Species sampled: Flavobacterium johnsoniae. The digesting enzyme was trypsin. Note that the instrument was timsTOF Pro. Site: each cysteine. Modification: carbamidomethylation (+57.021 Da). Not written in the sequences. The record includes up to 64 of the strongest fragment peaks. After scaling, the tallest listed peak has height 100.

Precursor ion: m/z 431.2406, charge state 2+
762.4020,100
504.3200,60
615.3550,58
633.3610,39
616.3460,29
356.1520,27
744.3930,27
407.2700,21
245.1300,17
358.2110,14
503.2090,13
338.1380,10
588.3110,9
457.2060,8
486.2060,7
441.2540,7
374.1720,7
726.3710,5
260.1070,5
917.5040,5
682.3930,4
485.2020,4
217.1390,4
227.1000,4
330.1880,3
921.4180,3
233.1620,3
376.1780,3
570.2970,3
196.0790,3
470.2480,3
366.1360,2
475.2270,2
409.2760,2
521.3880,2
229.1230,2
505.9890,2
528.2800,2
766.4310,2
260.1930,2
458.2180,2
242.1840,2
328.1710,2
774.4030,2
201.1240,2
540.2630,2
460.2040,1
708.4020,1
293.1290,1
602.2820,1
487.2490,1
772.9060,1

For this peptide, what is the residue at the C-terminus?
Lysine [K].

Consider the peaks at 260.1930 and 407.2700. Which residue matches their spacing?
With a residue mass of 147.0684, phenylalanine (F) matches the gap of 147.0770.

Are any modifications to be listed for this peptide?
None.

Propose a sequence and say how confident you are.
VEEPFIK
How sure: almost certain

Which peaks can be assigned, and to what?
260.1930 is y2 | 407.2700 is y3 | 504.3200 is y4 | 633.3610 is y5 | 762.4020 is y6 | 602.2820 is b5 | 242.1840 is y2-H2O | 615.3550 is y5-H2O | 744.3930 is y6-H2O | 201.1240 is a2 | 245.1300 is int(PF) | 358.2110 is int(PFI) | 374.1720 is int(EPF)